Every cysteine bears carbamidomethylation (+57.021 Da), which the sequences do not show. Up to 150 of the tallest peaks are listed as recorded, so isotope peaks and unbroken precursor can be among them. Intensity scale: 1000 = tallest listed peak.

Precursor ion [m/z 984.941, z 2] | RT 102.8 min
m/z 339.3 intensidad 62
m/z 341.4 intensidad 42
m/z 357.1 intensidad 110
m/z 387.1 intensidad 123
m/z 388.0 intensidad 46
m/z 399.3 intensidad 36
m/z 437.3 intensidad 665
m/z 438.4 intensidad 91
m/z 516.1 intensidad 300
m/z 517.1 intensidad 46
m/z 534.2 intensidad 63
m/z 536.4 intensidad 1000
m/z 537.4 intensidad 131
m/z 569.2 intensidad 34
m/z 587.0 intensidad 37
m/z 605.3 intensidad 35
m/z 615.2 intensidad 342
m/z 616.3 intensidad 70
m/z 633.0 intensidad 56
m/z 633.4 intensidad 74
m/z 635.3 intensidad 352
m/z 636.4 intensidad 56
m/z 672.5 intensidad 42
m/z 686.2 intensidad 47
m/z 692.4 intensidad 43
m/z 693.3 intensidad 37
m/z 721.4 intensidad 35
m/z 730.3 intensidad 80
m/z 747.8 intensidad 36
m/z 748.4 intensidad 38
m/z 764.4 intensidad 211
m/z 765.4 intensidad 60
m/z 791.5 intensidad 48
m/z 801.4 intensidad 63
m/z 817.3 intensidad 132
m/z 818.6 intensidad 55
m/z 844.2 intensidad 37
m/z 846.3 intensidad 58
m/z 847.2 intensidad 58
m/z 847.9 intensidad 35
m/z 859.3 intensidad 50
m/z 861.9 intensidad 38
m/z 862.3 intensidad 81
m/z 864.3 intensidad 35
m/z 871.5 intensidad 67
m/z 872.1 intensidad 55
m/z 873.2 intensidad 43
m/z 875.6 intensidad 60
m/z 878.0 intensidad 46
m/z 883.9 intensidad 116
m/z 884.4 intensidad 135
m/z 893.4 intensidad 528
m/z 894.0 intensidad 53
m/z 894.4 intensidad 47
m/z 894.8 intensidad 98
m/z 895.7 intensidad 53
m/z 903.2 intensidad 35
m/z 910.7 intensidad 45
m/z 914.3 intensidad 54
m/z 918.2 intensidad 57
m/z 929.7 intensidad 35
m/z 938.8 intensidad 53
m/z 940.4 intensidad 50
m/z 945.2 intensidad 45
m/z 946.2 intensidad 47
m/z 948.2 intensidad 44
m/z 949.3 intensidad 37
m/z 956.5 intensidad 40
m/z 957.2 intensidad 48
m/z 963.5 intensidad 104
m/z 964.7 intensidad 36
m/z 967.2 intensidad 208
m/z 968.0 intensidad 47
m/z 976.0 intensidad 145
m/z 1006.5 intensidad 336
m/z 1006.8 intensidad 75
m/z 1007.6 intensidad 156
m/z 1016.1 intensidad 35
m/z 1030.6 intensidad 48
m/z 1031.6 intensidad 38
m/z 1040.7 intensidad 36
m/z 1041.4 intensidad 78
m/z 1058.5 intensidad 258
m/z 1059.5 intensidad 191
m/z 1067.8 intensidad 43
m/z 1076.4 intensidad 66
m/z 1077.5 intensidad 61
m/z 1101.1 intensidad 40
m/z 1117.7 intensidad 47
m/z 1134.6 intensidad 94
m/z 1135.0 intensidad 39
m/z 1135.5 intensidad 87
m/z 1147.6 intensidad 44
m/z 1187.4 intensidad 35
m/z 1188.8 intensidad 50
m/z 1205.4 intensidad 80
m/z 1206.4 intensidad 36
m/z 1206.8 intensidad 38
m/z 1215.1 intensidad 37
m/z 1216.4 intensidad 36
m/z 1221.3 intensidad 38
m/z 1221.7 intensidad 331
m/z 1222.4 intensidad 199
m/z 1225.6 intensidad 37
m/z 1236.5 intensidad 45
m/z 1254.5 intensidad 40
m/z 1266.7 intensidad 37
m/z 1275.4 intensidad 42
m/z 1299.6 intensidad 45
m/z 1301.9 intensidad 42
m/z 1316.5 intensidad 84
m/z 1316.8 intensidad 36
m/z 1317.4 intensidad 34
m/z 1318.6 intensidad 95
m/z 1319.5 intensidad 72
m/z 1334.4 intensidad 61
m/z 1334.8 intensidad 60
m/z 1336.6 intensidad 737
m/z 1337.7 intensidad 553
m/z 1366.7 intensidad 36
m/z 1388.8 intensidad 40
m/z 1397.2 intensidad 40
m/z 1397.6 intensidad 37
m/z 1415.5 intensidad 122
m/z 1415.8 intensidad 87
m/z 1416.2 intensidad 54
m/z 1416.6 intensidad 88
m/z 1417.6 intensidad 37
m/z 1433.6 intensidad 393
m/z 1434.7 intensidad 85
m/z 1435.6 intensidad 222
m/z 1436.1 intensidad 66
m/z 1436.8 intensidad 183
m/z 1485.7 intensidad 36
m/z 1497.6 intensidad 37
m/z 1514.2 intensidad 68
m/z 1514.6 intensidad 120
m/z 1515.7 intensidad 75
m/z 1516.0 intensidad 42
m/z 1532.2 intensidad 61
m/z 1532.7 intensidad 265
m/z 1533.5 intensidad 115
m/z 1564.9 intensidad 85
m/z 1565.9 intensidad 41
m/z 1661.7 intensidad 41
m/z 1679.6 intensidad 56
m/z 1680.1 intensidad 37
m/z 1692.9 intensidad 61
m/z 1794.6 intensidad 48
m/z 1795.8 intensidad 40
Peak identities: [(437.3, "y_3 +FDR"), (536.4, "y_4 +V"), (635.3, "y_5 +V"), (764.4, "y_6 +E"), (893.4, "y_7 +E"), (1006.5, "y_8 +I"), (1134.6, "y_9 +Q"), (1221.7, "y_10 +S"), (1336.6, "y_11 +D"), (1435.6, "y_12 +V"), (1564.9, "y_13 +E"), (1692.9, "y_14 +Q"), (534.2, "b_4"), (633.4, "b_5 +V"), (748.4, "b_6 +D"), (963.5, "b_8 +SQ"), (1076.4, "b_9 +I"), (1205.4, "b_10 +E"), (1433.6, "b_12 +EV"), (1532.7, "b_13 +V"), (1318.6, "y_11-H2O"), (387.1, "b_3-H2O"), (516.1, "b_4-H2O"), (615.2, "b_5-H2O"), (730.3, "b_6-H2O"), (817.3, "b_7-H2O"), (1058.5, "b_9-H2O"), (1316.5, "b_11-H2O"), (1661.7, "b_14-H2O"), (605.3, "a_5"), (976.0, "parent-H2O²⁺"), (388.0, "b_3-H2O iso1"), (438.4, "y_3 iso1"), (537.4, "y_4 iso1"), (636.4, "y_5 iso1"), (765.4, "y_6 iso1"), (1059.5, "b_9-H2O iso1"), (1206.4, "b_10 iso1"), (1337.7, "y_11 iso1"), (1434.7, "b_12 iso1"), (1533.5, "b_13 iso1"), (1565.9, "y_13 iso1")]
First choice: EM(ox)QEVDSQIEEVVFDR (99%)
Formula: C82H129N21O33S
Calculated monoisotopic mass: 1967.8782 Da
Explained intensity: 59%
Backbone bonds with an ion: 12 of 15
Protein: Mitochondrial-processing peptidase subunit beta (AB1Y20_022992, A0AB34JEX8)
Residues: 149-164
Measured neutral mass: 1967.867 Da

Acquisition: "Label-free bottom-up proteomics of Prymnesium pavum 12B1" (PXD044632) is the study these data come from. Taxon: Prymnesium parvum. The sample: strain: 12B1; material: lyophilized cell pellet; extract: tryptic peptides (urea/SDS lysate). The enzyme used for digestion was trypsin. Tandem mass spectra were obtained on Orbitrap Fusion by means of CID fragmentation. Fragment masses are of low resolution, good to about 0.5 m/z.